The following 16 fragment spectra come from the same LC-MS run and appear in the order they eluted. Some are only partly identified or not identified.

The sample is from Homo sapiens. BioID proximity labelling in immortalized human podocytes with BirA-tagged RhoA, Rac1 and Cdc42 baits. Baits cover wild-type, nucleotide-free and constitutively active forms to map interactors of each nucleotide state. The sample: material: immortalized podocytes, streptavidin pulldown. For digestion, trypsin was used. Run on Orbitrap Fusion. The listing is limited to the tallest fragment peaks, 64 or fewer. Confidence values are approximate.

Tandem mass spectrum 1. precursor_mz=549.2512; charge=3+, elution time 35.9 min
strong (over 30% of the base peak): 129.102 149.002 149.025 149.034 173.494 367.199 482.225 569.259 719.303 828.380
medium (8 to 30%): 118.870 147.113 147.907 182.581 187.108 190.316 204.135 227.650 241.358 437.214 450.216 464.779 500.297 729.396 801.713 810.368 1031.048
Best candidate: M(+15.99)KENAEVGTTSN(+0.98)GYK
Confidence in the match: 90%
Fragment matches: 129.10 y1-H2O; 147.11 y1; 367.20 y3; 482.23 y4; 569.26 y5; 719.30 b6; 810.37 y8-H2O; 828.38 y8

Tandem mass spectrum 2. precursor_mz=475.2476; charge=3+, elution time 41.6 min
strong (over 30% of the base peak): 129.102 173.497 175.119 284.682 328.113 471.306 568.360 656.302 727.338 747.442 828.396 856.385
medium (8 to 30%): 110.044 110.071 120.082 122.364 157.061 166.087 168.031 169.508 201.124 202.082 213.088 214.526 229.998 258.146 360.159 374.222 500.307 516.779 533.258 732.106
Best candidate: (+27.99)-RNEIDAEPPAKR
Confidence in the match: 25%
Fragment matches: 175.12 y1; 284.68 y5^2+; 471.31 y4; 568.36 y5; 656.30 b5; 727.34 b6; 856.39 b7

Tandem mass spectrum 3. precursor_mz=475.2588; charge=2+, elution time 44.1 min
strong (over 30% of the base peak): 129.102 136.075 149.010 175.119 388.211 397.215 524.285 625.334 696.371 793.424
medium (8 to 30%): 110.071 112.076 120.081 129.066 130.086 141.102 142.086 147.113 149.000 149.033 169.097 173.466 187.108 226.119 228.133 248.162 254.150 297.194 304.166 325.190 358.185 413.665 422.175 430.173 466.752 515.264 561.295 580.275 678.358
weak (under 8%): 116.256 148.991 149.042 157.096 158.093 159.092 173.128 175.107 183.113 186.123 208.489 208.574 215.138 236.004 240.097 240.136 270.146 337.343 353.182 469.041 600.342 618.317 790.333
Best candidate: (+27.99)-KPATSYVR
Confidence in the match: 85%
Lower-ranked matches: K(+27.99)PATSYVR 5%
Fragment matches (first sequence): 129.10 a1; 136.08 immonium Y; 141.10 internal PA-CO; 157.10 b1; 158.09 y1-NH3; 169.10 internal PA; 175.12 y1; 254.15 b2; 270.15 internal PAT; 297.19 a3; 304.17 y5-H2O^2+; 325.19 b3; 388.21 y7-H2O^2+; 397.22 y7^2+; 466.75 precursor-NH3^2+; 524.29 y4; 625.33 y5; 678.36 y6-H2O; 696.37 y6; 793.42 y7

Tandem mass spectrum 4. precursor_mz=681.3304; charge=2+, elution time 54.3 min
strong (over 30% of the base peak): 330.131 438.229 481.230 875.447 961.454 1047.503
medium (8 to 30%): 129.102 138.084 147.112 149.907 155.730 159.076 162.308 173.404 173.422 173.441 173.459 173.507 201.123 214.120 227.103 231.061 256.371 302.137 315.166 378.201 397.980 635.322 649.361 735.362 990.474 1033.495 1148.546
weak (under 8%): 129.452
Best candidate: GGVTGS(+27.99)PEASISGSK
Confidence in the match: 90%
Fragment matches: 129.10 y1-H2O; 147.11 y1; 159.08 internal TG; 201.12 internal VT; 214.12 b3; 227.10 internal PE; 315.17 b4; 378.20 y4; 438.23 y9^2+; 649.36 y7; 875.45 y9; 990.47 y10; 1047.50 y11; 1148.55 y12

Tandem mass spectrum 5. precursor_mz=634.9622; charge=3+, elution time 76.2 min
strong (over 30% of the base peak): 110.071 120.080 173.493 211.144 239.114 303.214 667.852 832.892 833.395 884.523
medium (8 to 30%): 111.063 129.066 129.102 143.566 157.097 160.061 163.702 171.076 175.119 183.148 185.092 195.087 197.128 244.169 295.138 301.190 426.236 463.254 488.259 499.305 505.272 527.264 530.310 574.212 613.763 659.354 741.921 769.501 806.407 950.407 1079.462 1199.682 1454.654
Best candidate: no peptide assigned

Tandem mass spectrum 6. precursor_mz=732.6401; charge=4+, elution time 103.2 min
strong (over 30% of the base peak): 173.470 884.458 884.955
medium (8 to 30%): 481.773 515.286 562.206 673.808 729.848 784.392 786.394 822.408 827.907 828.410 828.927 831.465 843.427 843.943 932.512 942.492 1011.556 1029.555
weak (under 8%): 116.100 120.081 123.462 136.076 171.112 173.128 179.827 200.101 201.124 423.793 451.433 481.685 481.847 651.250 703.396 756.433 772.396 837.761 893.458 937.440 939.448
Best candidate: ISGSVTSAK(+58.01)PGYHDIITIPTGATNIEVK
Confidence in the match: 30%
Fragment matches: 136.08 immonium Y; 173.13 a2; 201.12 b2; 515.29 y10^2+; 703.40 y6; 729.85 b14^2+; 756.43 y7-H2O; 786.39 b15^2+; 831.47 y8; 884.46 b17-H2O^2+; 884.96 b17-NH3^2+; 893.46 b17^2+; 932.51 y9; 1011.56 y10-H2O; 1029.56 y10

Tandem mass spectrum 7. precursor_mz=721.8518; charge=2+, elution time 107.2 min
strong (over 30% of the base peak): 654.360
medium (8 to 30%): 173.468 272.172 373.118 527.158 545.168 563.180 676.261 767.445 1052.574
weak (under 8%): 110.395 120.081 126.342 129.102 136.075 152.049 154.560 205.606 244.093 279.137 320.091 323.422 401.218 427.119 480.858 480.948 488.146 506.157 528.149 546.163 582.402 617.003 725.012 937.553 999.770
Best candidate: (+27.99)-SQM(+15.99)DGLIPGVEPR
Confidence in the match: 65%
Lower-ranked matches: S(+27.99)QM(+15.99)DGLIPGVEPR 20%
Fragment matches (first sequence): 244.09 b2; 272.17 y2; 320.09 internal M(+15.99)DG; 373.12 b3-H2O; 401.22 y3; 488.15 b4-H2O; 506.16 b4; 545.17 b5-H2O; 563.18 b5; 654.36 y6; 676.26 b6; 767.45 y7; 937.55 y9; 1052.57 y10

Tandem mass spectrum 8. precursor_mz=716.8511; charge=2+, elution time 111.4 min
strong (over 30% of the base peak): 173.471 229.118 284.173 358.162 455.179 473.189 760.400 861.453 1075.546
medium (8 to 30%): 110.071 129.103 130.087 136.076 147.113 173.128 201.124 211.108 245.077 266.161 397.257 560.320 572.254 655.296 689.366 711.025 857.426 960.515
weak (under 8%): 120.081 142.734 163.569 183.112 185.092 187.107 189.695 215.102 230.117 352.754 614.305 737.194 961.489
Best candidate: (+27.99)-SLEDVTAEYIHK
Confidence in the match: 90%
Fragment matches: 110.07 immonium H; 129.10 y1-H2O; 130.09 y1-NH3; 136.08 immonium Y; 147.11 y1; 187.11 internal DV-CO; 201.12 a2; 211.11 b2-H2O; 215.10 internal DV; 229.12 b2; 245.08 internal ED; 266.16 y2-H2O; 284.17 y2; 358.16 b3; 397.26 y3; 455.18 b4-H2O; 473.19 b4; 560.32 y4; 572.25 b5; 655.30 b6-H2O; 689.37 y5; 760.40 y6; 861.45 y7; 960.52 y8; 1075.55 y9

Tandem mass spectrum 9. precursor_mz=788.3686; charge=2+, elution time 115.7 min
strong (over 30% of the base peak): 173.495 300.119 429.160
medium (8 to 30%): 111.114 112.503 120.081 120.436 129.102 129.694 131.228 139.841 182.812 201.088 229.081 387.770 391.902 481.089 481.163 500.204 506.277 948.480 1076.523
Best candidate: (+27.99)-AEAEAQAEELSFPR
Confidence in the match: 40%
Fragment matches: 120.08 immonium F; 201.09 a2; 229.08 b2; 300.12 b3; 429.16 b4; 500.20 b5; 506.28 y4; 948.48 y8; 1076.52 y9

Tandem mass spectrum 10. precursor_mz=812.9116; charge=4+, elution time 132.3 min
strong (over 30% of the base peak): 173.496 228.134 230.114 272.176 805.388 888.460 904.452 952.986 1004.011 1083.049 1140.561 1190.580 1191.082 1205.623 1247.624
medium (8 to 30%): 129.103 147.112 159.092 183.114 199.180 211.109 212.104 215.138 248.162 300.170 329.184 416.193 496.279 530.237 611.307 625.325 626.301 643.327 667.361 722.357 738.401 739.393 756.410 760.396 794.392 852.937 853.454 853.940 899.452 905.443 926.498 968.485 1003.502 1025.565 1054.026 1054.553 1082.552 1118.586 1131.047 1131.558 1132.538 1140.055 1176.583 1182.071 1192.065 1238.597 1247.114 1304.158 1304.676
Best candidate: INTQWLLTS(+27.99)GTTEANAWKSTLVGHDTFTK
Confidence in the match: 85%
Fragment matches: 129.10 y1-H2O; 147.11 y1; 159.09 immonium W; 211.11 b2-NH3; 212.10 internal TQ-H2O; 215.14 internal LT; 228.13 b2; 230.11 internal TQ; 248.16 y2; 272.18 internal WL-CO; 300.17 internal WL; 329.18 b3; 416.19 internal TQW; 496.28 y4; 530.24 internal NTQW; 611.31 y5; 626.30 b5-NH3; 643.33 b5; 667.36 y12^2+; 738.40 b6-H2O; 756.41 b6; 760.40 y13^2+; 805.39 y7; 852.94 y15^2+; 888.46 y16^2+; 904.45 y8; 952.99 y17^2+; 1003.50 y18^2+; 1004.01 y18^2+ isotope; 1054.03 y19^2+; 1082.55 y20^2+; 1083.05 y20^2+ isotope; 1118.59 y10; 1131.05 y21-H2O^2+; 1131.56 y21-NH3^2+; 1140.06 y21^2+; 1140.56 y21^2+ isotope; 1182.07 y22-NH3^2+; 1190.58 y22^2+; 1191.08 y22^2+ isotope; 1205.62 y11; 1238.60 y23-NH3^2+; 1247.11 y23^2+; 1247.62 y23^2+ isotope

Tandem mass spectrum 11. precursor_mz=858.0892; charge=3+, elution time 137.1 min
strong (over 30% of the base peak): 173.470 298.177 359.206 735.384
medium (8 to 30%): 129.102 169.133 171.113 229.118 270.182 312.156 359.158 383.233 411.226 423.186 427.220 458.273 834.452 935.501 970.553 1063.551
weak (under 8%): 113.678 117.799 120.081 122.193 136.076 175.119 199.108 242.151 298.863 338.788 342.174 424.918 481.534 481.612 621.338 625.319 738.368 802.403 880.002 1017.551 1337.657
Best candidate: (+27.99)-GLVEPVDVVDNADGTQTVNYVPSR
Confidence in the match: 85%
Fragment matches: 136.08 immonium Y; 171.11 a2; 175.12 y1; 199.11 b2; 229.12 internal VE; 270.18 a3; 298.18 b3; 312.16 internal PVD; 342.17 y3-NH3; 359.21 y3; 411.23 internal PVDV; 427.22 b4; 458.27 y4; 621.34 y5; 625.32 internal PVDVVD; 735.38 y6; 738.37 b7; 834.45 y7; 935.50 y8; 1063.55 y9

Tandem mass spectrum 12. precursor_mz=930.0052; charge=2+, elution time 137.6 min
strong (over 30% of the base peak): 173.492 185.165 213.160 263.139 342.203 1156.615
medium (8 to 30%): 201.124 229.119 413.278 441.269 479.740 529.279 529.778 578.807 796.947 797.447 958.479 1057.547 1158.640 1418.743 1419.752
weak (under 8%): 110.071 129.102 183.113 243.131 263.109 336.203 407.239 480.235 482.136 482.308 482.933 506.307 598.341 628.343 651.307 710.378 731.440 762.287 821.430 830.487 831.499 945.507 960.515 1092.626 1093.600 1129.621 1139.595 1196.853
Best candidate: LVEVPNDGGPLGIHVVPF
Confidence in the match: 75%
Fragment matches: 110.07 immonium H; 185.17 a2; 201.12 internal VE-CO; 213.16 b2; 229.12 internal VE; 263.14 y2; 336.20 internal HVV; 342.20 b3; 407.24 internal GIHV; 413.28 a4; 441.27 b4; 598.34 y5; 1092.63 y11; 1418.74 y14; 1419.75 y14 isotope

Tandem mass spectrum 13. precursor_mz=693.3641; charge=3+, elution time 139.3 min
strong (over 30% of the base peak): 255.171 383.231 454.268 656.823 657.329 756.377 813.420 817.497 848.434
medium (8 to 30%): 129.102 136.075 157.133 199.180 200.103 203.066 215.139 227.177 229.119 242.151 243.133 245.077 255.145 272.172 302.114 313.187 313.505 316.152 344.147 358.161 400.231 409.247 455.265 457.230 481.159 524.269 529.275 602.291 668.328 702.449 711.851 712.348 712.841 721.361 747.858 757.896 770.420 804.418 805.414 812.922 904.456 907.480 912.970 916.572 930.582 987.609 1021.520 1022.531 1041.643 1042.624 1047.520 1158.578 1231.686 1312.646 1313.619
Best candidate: (+27.99)-LLQALAQYQNHLQEQPR
Confidence in the match: 90%
Fragment matches: 136.08 immonium Y; 200.10 internal QA; 227.18 a2; 242.15 internal LQ; 255.15 y2-NH3; 255.17 b2; 272.17 y2; 313.19 internal LQA; 383.23 b3; 400.23 y3; 454.27 b4; 529.28 y4; 656.82 y10^2+; 657.33 y5; 711.85 y11-H2O^2+; 712.35 y11-NH3^2+; 747.86 y12-NH3^2+; 756.38 y12^2+; 770.42 y6; 812.92 y13^2+; 848.43 y14^2+; 907.48 y7; 1021.52 y8; 1022.53 y8 isotope; 1312.65 y10

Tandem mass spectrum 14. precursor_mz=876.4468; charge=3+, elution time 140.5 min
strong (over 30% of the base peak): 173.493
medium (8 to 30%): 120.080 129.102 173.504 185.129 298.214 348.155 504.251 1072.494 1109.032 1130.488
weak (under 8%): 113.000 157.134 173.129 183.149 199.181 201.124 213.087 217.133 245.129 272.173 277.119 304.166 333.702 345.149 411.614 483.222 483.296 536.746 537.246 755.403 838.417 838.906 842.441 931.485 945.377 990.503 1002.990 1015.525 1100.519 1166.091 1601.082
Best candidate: AILLPDLSEPNNEPLFSPASEVPR + a sodium ion in place of a proton (+21.982 Da) (site open)
Confidence in the match: 40%
Fragment matches: 120.08 immonium F; 157.13 a2; 185.13 b2; 272.17 y2; 298.21 b3; 755.40 y7; 838.42 y15^2+; 842.44 y8; 1002.99 y18^2+; 1100.52 y20-NH3^2+; 1109.03 y20^2+

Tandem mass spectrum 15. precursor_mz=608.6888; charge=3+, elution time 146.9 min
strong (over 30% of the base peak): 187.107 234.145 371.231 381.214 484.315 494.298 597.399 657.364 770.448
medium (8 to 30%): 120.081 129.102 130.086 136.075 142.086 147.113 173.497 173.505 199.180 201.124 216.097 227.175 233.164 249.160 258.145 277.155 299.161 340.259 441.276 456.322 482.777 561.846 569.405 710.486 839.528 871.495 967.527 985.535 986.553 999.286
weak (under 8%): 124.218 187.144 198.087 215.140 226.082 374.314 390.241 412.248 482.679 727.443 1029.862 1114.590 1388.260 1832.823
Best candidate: AK(+58.01)LIILENTIYLFSK
Confidence in the match: 75%
Fragment matches: 120.08 immonium F; 129.10 y1-H2O; 130.09 y1-NH3; 136.08 immonium Y; 147.11 y1; 187.14 internal TI-CO; 198.09 internal NT-H2O; 199.18 internal LI-CO; 215.14 internal TI; 216.10 internal NT; 227.18 internal LI; 234.15 y2; 249.16 internal IY-CO; 258.15 b2; 277.16 internal IY; 340.26 internal LII; 371.23 b3; 381.21 y3; 390.24 internal IYL; 456.32 a4; 484.32 b4; 494.30 y4; 569.41 a5; 597.40 b5; 657.36 y5; 710.49 b6; 770.45 y6; 839.53 b7; 871.50 y7; 967.53 y8-H2O; 985.54 y8; 1114.59 y9

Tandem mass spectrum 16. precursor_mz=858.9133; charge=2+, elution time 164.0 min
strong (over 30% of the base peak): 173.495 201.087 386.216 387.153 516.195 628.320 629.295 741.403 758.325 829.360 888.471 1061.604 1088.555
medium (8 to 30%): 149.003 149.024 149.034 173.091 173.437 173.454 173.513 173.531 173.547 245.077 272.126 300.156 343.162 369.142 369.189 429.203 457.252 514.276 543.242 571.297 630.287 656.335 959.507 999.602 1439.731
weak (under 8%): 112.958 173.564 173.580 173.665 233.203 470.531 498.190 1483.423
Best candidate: (+27.99)-TAADELEAFLGGGAPGGR
Confidence in the match: 85%
Fragment matches: 173.09 a2; 201.09 b2; 245.08 internal DE; 272.13 b3; 369.14 b4-H2O; 369.19 y4-NH3; 386.22 y4; 387.15 b4; 429.20 internal ADEL; 457.25 y5; 498.19 b5-H2O; 514.28 y6; 516.20 b5; 571.30 y7; 628.32 y8; 741.40 y9; 758.33 b7; 829.36 b8; 888.47 y10; 959.51 y11; 1088.56 y12